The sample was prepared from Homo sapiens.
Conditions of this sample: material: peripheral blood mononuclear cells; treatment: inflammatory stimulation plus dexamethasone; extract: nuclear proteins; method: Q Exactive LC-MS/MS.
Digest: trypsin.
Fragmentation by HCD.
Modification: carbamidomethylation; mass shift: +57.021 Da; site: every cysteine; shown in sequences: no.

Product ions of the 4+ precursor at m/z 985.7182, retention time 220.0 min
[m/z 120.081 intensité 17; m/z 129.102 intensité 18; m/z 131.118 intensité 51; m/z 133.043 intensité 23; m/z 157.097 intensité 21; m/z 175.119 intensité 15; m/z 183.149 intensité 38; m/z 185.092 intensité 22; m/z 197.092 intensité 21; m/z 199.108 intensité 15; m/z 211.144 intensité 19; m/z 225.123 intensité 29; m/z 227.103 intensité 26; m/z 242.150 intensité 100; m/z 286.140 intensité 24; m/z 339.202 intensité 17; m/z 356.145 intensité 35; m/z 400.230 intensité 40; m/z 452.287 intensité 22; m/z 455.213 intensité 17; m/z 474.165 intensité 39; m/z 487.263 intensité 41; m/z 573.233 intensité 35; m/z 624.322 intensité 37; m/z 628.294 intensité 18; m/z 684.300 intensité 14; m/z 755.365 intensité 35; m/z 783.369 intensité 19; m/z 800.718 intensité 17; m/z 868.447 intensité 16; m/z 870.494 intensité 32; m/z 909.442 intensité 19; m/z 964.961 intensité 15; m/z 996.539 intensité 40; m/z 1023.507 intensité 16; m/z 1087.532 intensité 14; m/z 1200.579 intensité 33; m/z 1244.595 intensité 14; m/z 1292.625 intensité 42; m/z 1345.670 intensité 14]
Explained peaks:
* 242.150 = b2
* 1292.625 = y23^2
* 487.263 = y5
* 996.539 = y9
* 400.230 = y4
* 474.165 = PSCE internal
* 183.149 = PL-28 internal
* 624.322 = y6
* 573.233 = PSCEV internal
* 755.365 = y7
* 356.145 = PEE internal
* 1200.579 = y21^2
* 225.123 = b2-17
* 227.103 = PE internal
* 286.140 = TPS internal
* 133.043 = immonium C(cam)
* 185.092 = PS internal
* 452.287 = b4
* 157.097 = PS-28 internal
* 909.442 = y16^2
* 211.144 = PL internal
* 800.718 = y21^3
* 339.202 = b3
* 455.213 = PEEV internal
* 120.081 = immonium F
* 868.447 = y8
* 175.119 = y1
* 199.108 = TP internal
* 964.961 = y17-17^2
* 1087.532 = y19^2
* 684.300 = PLPSCE internal
* 1345.670 = y12
Peptide matches:
1. LQPLPSCEVCATPSPEEVQSWAQSFDKLMHSPAGR | fairly confident, 90%
Mods: only the fixed ones | Elemental formula: C170H263N47O55S3 | Calculated monoisotopic mass: 3938.8390 Da | Mass error: +1.2 ppm | Intensity explained: 82% | Precursor neutral mass: 3938.844 Da | Order not shown by the fragments: L1-Q2, P5-T12, P13-S14, P15-E16, E17-Q19, S20-Q23, S24-D26, P32-G34